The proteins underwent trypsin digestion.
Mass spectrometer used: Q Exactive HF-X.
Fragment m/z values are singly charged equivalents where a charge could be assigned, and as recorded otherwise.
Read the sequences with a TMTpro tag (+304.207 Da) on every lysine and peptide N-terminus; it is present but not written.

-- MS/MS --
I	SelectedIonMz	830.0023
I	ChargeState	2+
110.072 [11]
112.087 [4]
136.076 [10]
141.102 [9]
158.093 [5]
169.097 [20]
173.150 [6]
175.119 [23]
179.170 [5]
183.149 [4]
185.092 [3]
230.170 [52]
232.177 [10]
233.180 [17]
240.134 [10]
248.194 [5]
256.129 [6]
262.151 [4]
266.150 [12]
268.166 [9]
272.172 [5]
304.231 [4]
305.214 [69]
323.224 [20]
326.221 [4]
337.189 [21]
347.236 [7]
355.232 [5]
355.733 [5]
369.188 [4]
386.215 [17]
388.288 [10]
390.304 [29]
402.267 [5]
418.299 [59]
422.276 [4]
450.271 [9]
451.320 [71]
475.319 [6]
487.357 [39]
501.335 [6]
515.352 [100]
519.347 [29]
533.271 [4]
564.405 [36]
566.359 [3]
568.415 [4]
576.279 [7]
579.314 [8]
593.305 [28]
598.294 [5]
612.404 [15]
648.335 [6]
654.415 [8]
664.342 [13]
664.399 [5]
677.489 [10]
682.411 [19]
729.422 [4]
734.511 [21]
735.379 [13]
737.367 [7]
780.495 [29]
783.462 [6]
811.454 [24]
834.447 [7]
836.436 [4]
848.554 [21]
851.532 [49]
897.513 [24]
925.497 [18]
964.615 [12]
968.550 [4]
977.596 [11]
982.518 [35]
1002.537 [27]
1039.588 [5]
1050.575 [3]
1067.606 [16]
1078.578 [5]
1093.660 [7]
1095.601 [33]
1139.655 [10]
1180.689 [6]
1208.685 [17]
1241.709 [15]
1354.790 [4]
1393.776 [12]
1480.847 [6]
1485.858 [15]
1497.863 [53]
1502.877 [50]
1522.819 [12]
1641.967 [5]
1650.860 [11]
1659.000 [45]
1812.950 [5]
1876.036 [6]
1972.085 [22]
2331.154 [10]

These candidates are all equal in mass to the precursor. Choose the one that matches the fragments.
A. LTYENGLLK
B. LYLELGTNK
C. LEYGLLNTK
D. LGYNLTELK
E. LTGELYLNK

Option A: LTYENGLLK. Matched b and y fragment ions: 15 for A, 4 for B, 4 for C, 7 for D and 5 for E.

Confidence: near certain, 99%
Ion assignments: 451.320: y(1), 564.405: y(2), 677.489: y(3), 734.511: y(4), 848.554: y(5), 977.596: y(6), 1241.709: y(8), 418.299: b(1), 519.347: b(2), 682.411: b(3), 811.454: b(4), 925.497: b(5), 982.518: b(6), 1095.601: b(7), 1208.685: b(8), 501.335: b(2)-H2O, 664.399: b(3)-H2O, 1078.578: b(7)-NH3, 390.304: a(1), 654.415: a(3), 783.462: a(4), 1067.606: a(7), 1180.689: a(8), 1659.000: precursor, 136.076: imm(Y), 305.214: cleaved tag